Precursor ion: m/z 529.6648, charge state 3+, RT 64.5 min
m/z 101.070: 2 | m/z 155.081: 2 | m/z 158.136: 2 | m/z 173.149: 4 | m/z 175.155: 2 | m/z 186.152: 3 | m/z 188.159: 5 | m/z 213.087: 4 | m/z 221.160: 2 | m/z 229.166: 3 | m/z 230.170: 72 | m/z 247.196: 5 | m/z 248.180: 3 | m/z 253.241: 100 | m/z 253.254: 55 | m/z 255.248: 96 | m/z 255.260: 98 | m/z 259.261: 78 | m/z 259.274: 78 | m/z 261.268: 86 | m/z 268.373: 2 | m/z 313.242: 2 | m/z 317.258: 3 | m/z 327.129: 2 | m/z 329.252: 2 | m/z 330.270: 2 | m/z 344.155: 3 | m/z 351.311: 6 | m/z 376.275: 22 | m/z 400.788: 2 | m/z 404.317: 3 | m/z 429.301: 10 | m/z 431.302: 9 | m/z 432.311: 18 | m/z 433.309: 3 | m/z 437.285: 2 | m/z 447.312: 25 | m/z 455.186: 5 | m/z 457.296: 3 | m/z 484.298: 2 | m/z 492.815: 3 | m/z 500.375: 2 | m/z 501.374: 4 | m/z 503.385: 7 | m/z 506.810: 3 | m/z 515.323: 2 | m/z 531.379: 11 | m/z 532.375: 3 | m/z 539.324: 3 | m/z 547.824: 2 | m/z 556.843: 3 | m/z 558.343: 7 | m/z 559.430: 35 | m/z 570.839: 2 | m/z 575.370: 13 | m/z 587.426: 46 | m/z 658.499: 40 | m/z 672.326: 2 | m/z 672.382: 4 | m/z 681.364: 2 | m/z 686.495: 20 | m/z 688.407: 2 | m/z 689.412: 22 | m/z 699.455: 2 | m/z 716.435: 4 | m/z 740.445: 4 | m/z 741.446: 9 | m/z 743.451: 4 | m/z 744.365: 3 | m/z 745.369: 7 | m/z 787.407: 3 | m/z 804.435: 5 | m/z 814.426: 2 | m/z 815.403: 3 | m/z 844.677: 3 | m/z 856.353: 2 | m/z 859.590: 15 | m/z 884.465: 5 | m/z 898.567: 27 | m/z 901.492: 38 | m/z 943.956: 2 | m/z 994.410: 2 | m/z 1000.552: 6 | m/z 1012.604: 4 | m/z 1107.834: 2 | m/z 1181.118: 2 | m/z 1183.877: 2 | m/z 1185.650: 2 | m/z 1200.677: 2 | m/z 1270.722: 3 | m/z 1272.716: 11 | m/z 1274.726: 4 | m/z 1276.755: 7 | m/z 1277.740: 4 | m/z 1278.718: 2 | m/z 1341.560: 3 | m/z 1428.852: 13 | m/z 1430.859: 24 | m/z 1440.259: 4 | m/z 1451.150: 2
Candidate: [TMT6plex]-K[TMT6plex]VPDNQAK[TMT6plex] (firm, 99%)
Modified residues: a TMT 6/10/11-plex tag on the N-terminus, a TMT 6/10/11-plex tag on K1 and a TMT 6/10/11-plex tag on K8
Calculated mass: 1585.9760 Da
Explained intensity: 32%
Bond coverage: 7 of 7
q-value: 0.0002
Neutral mass: 1585.973 Da
Order not shown by the fragments: none
Matched peaks: Q immonium = 101.070 | whole tag = 230.170 | int. PDN = 327.129 | y1 = 376.275 | y2-H2O = 429.301 | y2 = 447.312 | int. PDNQ = 455.186 | b5²⁺ = 506.810 | y3-NH3 = 558.343 | a1 = 559.430 | b6²⁺ = 570.839 | y3 = 575.370 | b1 = 587.426 | a2 = 658.499 | y4-NH3 = 672.382 | b2 = 686.495 | y4 = 689.412 | y5-NH3 = 787.407 | y5 = 804.435 | y6-NH3 = 884.465 | b4 = 898.567 | y6 = 901.492 | y7 = 1000.552 | b5 = 1012.604

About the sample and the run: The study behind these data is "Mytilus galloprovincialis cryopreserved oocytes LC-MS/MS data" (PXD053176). The sample analysed here came from Mytilus galloprovincialis. The peptides come from proteins digested with trypsin. Measured on LTQ Orbitrap Elite.